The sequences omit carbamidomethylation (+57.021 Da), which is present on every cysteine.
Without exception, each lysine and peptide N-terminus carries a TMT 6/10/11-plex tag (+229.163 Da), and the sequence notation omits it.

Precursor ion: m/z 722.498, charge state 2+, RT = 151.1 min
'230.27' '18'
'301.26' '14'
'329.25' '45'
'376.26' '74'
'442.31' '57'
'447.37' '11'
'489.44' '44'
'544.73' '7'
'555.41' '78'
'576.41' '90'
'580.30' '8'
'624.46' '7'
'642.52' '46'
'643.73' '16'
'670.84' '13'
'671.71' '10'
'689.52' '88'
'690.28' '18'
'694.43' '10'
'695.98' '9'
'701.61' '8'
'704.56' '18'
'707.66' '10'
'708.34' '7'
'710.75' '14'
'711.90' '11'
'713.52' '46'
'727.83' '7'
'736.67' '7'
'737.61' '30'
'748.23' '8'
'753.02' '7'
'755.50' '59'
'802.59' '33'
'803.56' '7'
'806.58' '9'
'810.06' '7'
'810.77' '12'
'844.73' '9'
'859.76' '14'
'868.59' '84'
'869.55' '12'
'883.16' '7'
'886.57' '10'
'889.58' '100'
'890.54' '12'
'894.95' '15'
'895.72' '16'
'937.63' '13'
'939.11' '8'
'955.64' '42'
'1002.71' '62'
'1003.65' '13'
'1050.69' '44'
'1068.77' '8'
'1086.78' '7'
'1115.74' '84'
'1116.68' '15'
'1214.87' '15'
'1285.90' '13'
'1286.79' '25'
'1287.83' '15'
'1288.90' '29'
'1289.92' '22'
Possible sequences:
1) VLLSLLSIK | firm, 99%
Explained intensity: 73% | Bond coverage: 8 of 8 | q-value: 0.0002
Explained peaks: 889.58 is y6, 576.41 is y3, 689.52 is y4, 868.59 is b6, 1115.74 is y8, 555.41 is b3, 376.26 is y1, 1002.71 is y7, 755.50 is b5, 442.31 is b2, 642.52 is b4, 713.52 is p-H2O²⁺, 329.25 is b1, 1050.69 is b8-H2O, 489.44 is y2, 955.64 is b7, 802.59 is y5, 737.61 is b5-H2O, 1116.68 is y8 13C, 301.26 is a1, 1003.65 is y7 13C, 937.63 is b7-H2O, 890.54 is y6 13C, 869.55 is b6 13C, 1068.77 is b8, 624.46 is b4-H2O, 803.56 is y5 13C

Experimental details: Organism: Homo sapiens. The protease here was trypsin. Instrument used: Orbitrap Fusion Lumos. Fragmentation used: CID. Fragment m/z values are accurate only to about 0.5.